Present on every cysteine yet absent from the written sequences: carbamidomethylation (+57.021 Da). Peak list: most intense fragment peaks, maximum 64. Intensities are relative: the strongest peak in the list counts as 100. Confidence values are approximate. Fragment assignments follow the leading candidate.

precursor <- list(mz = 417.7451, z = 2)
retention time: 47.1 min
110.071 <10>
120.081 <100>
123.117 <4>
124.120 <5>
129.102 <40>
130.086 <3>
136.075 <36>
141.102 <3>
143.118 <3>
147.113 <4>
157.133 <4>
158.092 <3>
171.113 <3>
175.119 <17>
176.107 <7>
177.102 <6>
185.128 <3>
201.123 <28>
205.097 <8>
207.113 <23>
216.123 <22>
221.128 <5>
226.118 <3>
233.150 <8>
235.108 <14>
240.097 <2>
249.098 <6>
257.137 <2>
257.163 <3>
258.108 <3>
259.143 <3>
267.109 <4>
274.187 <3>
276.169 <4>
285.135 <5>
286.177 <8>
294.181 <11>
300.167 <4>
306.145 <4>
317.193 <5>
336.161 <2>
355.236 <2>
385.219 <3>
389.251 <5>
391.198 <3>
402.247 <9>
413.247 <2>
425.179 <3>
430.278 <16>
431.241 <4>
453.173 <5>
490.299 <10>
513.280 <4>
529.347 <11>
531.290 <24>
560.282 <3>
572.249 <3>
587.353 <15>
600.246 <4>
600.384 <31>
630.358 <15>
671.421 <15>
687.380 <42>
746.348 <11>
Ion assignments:
136.08	imm(Y)
600.38	y6
207.11	a2
175.12	y1
430.28	y4
671.42	y7
235.11	b2
529.35	y5
317.19	y3
300.17	y3-17
306.15	b3
158.09	y1-17
355.24	int AAVL
413.25	y4-17
Peptide call: YAAVLAAR
ID confidence: 0.99
Modifications: none
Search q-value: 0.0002
Species: Mycobacterium tuberculosis
Precursor neutral mass: 833.476 Da
Order not fixed by the main ion series: none
Likely interfering peptide: FKDLGEEHFK (3+, m/z 417.21): y1 147.11, b2 276.17, y2 294.18, b3 391.20, y3 431.24, y4 560.28, y6 746.35

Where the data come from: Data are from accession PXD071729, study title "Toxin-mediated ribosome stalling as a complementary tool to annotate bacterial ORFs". The sample was obtained from Mycobacterium tuberculosis H37Rv. Proteins were cut into peptides with trypsin. The instrument used was Orbitrap Eclipse.